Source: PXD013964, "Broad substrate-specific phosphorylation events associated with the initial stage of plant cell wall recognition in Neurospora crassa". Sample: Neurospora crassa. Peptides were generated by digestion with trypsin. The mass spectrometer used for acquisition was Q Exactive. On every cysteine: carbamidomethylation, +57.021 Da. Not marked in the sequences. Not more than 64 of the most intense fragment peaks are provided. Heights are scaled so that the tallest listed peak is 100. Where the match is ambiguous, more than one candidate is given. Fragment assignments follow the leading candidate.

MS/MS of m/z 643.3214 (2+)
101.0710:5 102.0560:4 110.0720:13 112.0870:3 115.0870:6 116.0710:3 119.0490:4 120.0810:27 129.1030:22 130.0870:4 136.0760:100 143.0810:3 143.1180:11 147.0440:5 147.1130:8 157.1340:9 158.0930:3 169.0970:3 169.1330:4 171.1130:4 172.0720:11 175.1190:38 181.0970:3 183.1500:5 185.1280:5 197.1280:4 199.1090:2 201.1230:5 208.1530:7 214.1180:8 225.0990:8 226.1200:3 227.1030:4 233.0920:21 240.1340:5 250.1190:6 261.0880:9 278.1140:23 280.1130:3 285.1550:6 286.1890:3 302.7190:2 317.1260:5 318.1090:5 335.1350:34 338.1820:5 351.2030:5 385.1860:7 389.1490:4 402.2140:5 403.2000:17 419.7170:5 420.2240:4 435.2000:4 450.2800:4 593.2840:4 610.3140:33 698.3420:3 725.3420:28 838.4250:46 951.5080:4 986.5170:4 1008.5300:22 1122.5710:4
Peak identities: 175.1190 = y1 | 450.2800 = y3 | 610.3140 = y4 | 725.3420 = y5 | 838.4250 = y6 | 419.7170 = y6++ | 951.5080 = y7 | 1008.5300 = y8 | 1122.5710 = y9 | 278.1140 = b2 | 335.1350 = b3 | 158.0930 = y1-NH3 | 286.1890 = y2-NH3 | 593.2840 = y4-NH3 | 261.0880 = b2-NH3 | 317.1260 = b3-H2O | 318.1090 = b3-NH3 | 250.1190 = a2 | 143.1180 = int(GI-CO) | 171.1130 = int(GI) | 172.0720 = int(NG) | 285.1550 = int(NGI) | 389.1490 = int(IDC) | 112.0870 = Imm-R-NH3 | 120.0810 = Imm-F | 136.0760 = Imm-Y
Sequence: YNGIIDCFKR
Est. probability: 99%
Also possible: none close
Modifications: only the fixed ones
Molecular formula: C57H88N16O16S
Theoretical neutral mass: 1284.6285 Da
Mass error: -0.2 ppm
Intensity explained: 66%
Source protein: ADP,ATP carrier protein (aac, P02723)
Position in protein: 57-66
Observed mass: 1284.628 Da
Stretches of unproven order: F8-K9